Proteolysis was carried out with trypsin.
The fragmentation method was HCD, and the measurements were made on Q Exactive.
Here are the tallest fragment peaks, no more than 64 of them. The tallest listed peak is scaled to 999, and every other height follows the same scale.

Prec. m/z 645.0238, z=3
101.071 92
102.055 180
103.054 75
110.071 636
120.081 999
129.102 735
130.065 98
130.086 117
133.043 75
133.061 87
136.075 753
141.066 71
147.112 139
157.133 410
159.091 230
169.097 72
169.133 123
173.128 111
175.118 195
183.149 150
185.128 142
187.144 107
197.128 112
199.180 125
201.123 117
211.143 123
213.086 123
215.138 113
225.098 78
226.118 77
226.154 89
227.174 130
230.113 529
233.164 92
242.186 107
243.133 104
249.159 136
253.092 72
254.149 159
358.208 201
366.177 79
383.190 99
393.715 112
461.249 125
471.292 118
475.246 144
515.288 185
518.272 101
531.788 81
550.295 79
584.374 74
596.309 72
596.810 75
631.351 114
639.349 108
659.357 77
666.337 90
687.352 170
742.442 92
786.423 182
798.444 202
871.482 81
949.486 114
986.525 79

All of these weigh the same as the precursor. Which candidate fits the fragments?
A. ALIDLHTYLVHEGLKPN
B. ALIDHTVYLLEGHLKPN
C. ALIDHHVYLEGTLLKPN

Option C, ALIDHHVYLEGTLLKPN. Looking at matched b and y ions, we get 5 for A, 6 for B and 16 for C.

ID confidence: firm
Peak assignments: {"136.08": "immonium Y", "110.07": "immonium H", "230.11": "y2+", "157.13": "a2+", "358.21": "y3+", "786.42": "b7+", "102.06": "immonium E", "687.35": "b6+", "475.25": "b8++", "185.13": "b2+", "227.17": "LI internal", "199.18": "LI-CO internal", "213.09": "y2-NH3+", "471.29": "y4+", "949.49": "b8+", "215.14": "TL internal", "393.72": "b7++", "197.13": "TL-H2O internal", "639.35": "precursor-NH3+++", "187.14": "TL-CO internal", "242.19": "LK internal", "243.13": "LE internal", "742.44": "y7+", "666.34": "b12-H2O++", "226.15": "KP internal", "133.06": "y1+", "871.48": "y8+", "531.79": "b9++", "550.30": "b5+", "366.18": "IDH internal", "225.10": "DH-CO internal", "659.36": "a6+", "596.81": "b10++ iso1", "584.37": "y5+", "253.09": "DH internal", "596.31": "b10++"}